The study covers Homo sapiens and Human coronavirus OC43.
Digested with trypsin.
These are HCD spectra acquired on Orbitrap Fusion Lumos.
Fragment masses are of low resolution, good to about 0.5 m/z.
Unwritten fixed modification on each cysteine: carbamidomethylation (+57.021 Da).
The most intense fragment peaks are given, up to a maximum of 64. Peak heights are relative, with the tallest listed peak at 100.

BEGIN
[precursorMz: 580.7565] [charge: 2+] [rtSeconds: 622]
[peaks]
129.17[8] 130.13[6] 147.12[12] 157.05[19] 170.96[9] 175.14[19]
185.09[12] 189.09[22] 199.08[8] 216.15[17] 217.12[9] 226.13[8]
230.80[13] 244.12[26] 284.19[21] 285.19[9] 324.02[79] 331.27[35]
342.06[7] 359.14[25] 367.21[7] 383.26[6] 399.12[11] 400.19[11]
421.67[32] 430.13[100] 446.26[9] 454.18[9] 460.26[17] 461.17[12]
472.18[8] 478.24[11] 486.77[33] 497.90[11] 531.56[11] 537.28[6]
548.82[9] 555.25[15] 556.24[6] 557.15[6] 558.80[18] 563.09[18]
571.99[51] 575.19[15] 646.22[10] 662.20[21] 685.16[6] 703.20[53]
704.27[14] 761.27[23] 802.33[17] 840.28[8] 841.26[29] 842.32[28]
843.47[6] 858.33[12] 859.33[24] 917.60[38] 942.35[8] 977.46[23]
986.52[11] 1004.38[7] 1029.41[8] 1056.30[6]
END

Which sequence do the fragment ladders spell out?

The neutral mass calculated from the precursor m/z 580.7565 and charge 2+ is 1159.498 Da.

Stepping through the y ions from the C-terminus, beginning from water plus a proton (19.018):
y1 147.12: +128.10 = K/Q
y3 331.27: +184.15 = a gap that may be A + L/I, or P + S (this step gives no order)
y4 446.26: +114.99 = D
y5 575.19: +128.93 = E
y6 646.22: +71.03 = A
y7 703.20: +56.98 = G
y8 802.33: +99.13 = V
y9 917.60: +115.27 = D
How far from the last y ion to MH+? 242.91 = a gap that may be D + K/Q, or E + N, or G + W, or R + S (this step gives no order)

b-ion ladder, read starting at the N-terminus, from a single proton (1.007):
b2 244.12: +243.11 = a gap that may be D + K/Q, or E + N, or G + W, or R + S (this step gives no order)
b3 359.14: +115.02 = D

What the steps support is [gap 243.11]DVGAED[gap 184.15](K/Q); they leave the rest open.

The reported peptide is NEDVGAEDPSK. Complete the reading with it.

Gap 243.11 -> NE (243.086)
Gap 184.15 -> PS (184.085)
Whole peptide: calculated 1159.499 Da, measured 1159.498.

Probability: 99%
Peak labels:
  129.17 y1-H2O
  147.12 y1
  216.15 a2 or y2-H2O
  226.13 b2-H2O
  244.12 b2
  324.02 y6^2+
  331.27 y3
  342.06 b3-NH3
  359.14 b3
  430.13 a4
  446.26 y4
  571.99 precursor-H2O^2+
  575.19 y5
  646.22 y6
  685.16 y7-H2O
  703.20 y7
  704.27 y7 isotope
  802.33 y8
  917.60 y9
  1029.41 y10-NH3